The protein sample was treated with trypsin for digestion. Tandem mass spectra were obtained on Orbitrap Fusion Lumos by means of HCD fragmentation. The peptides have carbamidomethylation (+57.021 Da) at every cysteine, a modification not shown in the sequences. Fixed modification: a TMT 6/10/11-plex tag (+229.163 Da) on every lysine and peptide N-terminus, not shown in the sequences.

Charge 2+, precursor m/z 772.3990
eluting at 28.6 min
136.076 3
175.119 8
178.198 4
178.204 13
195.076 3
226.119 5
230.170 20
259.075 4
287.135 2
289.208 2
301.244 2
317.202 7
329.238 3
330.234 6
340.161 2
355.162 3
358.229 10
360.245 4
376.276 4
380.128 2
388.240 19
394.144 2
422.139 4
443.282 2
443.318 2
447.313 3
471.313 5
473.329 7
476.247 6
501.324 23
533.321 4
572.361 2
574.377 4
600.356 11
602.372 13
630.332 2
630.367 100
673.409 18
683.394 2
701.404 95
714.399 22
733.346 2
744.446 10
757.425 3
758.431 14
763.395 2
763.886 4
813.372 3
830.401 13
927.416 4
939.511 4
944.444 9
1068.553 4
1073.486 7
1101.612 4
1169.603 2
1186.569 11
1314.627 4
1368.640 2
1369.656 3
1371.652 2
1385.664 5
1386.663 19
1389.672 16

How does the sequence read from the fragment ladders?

Precursor m/z 772.3990 at 2+ works out to 1542.783 Da neutral mass.

y series, C-terminal residue first, counted from water plus a proton (19.018):
y1 175.119: +156.101 = R
y? 476.247: +301.128 = residues left unassigned
y? 733.346: +257.099 = a gap that fits A + W, or C(+57.02) + P, or E + Q (order open)
y? 830.401: +97.055 = P
y? 944.444: +114.043 = N
y? 1073.486: +129.042 = E
y? 1186.569: +113.083 = L/I
MH+ minus the last y ion: 357.22 = Q with the terminal +229.16

Beginning at a proton (1.007), read the b ions from the N-terminus:
b1 358.229: +357.222 = Q with the terminal +229.16
b2 471.313: +113.084 = L/I
b3 600.356: +129.043 = E
b4 714.399: +114.043 = N
b6 939.511: +225.112 = a gap that fits P + Q (order open)
b7 1068.553: +129.042 = E
b8 1169.603: +101.050 = T
From the last b ion to the whole peptide (MH+, less water): 356.18 = residues left unassigned

Given the precursor mass, the b ion at 939.511 and the y ion at 733.346 break bonds that are 128.06 apart: Q
Given the precursor mass, the b ion at 1169.603 and the y ion at 175.119 break bonds that are 200.08 apart: a gap that fits A + E (order open)

So far the sequence reads QLENPQET[gap 200.08]R, with masses in place of the unread parts. Leu and Ile weigh the same, so both are written L.

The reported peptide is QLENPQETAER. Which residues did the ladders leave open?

The gap of 200.08 is AE, calculated 200.080.
Its calculated mass is 1542.784 Da, and the precursor gives 1542.783.

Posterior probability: 99%
Marked peaks:
- 175.119: y1
- 230.170: whole tag
- 287.135: y2-NH3
- 330.234: a1
- 340.161: internal-NPQ
- 355.162: internal-PQE
- 358.229: b1
- 443.318: a2
- 471.313: b2
- 476.247: y4
- 572.361: a3
- 600.356: b3
- 714.399: b4
- 733.346: y6
- 763.395: parent-H2O^2
- 763.886: parent-NH3^2
- 813.372: y7-NH3
- 830.401: y7
- 927.416: y8-NH3
- 939.511: b6
- 944.444: y8
- 1068.553: b7
- 1073.486: y9
- 1169.603: b8
- 1186.569: y10